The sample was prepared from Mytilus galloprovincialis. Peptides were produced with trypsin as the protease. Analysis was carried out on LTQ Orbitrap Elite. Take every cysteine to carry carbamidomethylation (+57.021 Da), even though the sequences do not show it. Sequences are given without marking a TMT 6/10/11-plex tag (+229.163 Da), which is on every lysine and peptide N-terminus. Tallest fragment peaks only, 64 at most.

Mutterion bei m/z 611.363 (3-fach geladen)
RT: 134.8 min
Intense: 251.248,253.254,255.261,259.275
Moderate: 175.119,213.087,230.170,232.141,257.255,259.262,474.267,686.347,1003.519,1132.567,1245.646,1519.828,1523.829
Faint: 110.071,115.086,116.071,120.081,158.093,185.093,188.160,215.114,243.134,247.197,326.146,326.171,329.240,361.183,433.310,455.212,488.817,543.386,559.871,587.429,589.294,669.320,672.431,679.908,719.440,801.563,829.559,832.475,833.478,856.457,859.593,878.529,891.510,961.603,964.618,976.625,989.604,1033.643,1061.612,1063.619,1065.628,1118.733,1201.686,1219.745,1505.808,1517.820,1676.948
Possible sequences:
- KIEFGLPDLEGR, 0.99
Modified residues: only the fixed ones; Matched intensity: 35%; Bonds covered: 11 of 11; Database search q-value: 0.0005; From protein: 26S proteasome regulatory subunit 7 (MGAL_10B022921, A0A8B6D816); Position in protein: 363-374; Taxon: Mytilus galloprovincialis
Fragment assignments:
230.170	intact tag
474.267	y4
686.347	y6
232.141	y2
175.119	y1
1003.519	y9
1245.646	y11
1132.567	y10
158.093	y1-NH3
829.559	b3
856.457	y8
1033.643	b5
326.171	LPD internal
589.294	y5
120.081	immonium F
215.114	y2-NH3
679.908	b8++
587.429	b1
669.320	y6-NH3
455.212	PDLE internal
361.183	y3
488.817	b4++
976.625	b4
801.563	a3